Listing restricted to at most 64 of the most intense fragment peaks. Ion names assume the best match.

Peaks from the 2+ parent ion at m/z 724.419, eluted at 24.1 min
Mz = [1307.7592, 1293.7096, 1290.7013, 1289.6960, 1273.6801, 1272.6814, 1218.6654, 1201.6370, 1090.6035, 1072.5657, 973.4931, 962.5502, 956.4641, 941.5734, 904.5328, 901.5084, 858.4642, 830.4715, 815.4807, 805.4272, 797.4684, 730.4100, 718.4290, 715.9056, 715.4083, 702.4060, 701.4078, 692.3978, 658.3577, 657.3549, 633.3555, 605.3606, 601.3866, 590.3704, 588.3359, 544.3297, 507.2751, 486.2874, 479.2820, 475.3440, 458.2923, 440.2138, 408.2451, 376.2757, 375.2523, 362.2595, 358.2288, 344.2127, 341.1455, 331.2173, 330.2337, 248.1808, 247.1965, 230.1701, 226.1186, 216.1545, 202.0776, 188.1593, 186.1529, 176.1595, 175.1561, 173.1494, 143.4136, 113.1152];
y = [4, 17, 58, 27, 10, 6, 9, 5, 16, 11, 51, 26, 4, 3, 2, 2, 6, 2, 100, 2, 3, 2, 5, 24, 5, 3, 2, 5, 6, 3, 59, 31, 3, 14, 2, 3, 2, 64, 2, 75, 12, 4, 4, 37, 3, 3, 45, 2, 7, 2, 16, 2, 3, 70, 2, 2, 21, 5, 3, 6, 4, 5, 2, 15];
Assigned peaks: y1 +K(tmt) at 376.2757, y2 +V at 475.3440, y3 +D at 590.3704, y4 +Q at 718.4290, y5 +P at 815.4807, y5++ at 408.2451, y6 +F at 962.5502, y7 +Q at 1090.6035, b1 +(tmt)-Q at 358.2288, b2 +Q at 486.2874, b3 +F at 633.3555, b4 +P at 730.4100, b5 +Q at 858.4642, b6 +D at 973.4931, b7 +V at 1072.5657, y4-NH3 at 701.4078, y5-H2O at 797.4684, b6-NH3 at 956.4641, a1 at 330.2337, a2 at 458.2923, a3 at 605.3606, a5 at 830.4715, precursor-H2O++ at 715.4083, precursor-NH3++ at 715.9056, PQ internal at 226.1186, PQD internal at 341.1455, PQDV internal at 440.2138, cleaved tag at 230.1701
Candidate peptides:
1) (tmt)-QQFPQDVK(tmt) | 0.99
Mods: a TMT 6/10/11-plex tag on the N-terminus and a TMT 6/10/11-plex tag on K8 | Elemental formula: C60[13C]8H108N14[15N]2O18 | Monoisotopic mass: 1446.8237 Da | Explained intensity: 73% | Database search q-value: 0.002 | Observed mass: 1446.823 Da | Residues whose order the peaks leave open: none

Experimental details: Taxon: Chryseobacterium sp. P567. Sample details: strain: WX1; material: cells; time: 24 h; medium: doxycycline degradation medium. The proteins underwent trypsin digestion. Setup: Orbitrap Exploris 480, HCD.